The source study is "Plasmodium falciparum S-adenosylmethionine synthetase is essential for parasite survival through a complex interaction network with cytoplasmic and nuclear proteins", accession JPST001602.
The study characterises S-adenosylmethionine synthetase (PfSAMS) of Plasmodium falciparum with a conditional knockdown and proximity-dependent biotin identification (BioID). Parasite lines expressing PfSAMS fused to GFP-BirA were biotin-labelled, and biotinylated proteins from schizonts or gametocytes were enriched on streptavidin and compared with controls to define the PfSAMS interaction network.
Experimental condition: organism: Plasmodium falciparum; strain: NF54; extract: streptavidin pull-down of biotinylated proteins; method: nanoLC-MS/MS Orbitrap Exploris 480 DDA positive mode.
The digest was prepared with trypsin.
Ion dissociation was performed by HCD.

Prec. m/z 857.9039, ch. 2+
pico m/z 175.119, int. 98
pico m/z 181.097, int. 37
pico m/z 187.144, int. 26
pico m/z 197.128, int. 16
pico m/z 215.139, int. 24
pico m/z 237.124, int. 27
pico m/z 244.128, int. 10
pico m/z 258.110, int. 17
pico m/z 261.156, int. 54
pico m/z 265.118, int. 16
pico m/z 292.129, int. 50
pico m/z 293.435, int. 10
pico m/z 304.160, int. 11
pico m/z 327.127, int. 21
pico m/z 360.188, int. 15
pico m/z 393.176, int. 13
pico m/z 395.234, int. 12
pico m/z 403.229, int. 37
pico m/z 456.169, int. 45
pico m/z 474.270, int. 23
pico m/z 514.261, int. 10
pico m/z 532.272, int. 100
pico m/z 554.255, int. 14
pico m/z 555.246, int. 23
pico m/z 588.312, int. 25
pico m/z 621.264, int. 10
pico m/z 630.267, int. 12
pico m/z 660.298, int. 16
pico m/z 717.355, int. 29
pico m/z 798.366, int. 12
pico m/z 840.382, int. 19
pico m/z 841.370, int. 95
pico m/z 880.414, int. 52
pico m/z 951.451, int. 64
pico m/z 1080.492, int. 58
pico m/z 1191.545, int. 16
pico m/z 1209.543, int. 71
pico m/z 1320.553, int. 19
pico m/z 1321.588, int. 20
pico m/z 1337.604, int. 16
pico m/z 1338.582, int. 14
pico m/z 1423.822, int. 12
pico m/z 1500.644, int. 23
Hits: {"LTYQEEAYENNVNK": 0.99}
Elemental formula: C74H111N19O28 | Calculated monoisotopic mass: 1713.7846 Da | Intensity explained: 53% | Cleavages seen: 10 of 13 | Precursor neutral mass: 1713.793 Da
Peak labels: [(187.14, "a2"), (197.13, "b2-H2O"), (215.14, "b2"), (237.12, "internal-TY-CO"), (244.13, "y2-NH3"), (258.11, "internal-QE"), (261.16, "y2"), (265.12, "internal-TY"), (292.13, "internal-YQ"), (360.19, "b3-H2O"), (393.18, "internal-TYQ"), (474.27, "y4"), (588.31, "y5"), (660.30, "y11-H2O++"), (717.36, "y6"), (880.41, "y7"), (951.45, "y8"), (1080.49, "y9"), (1191.55, "y10-H2O"), (1209.54, "y10"), (1320.55, "y11-NH3"), (1337.60, "y11"), (1500.64, "y12")]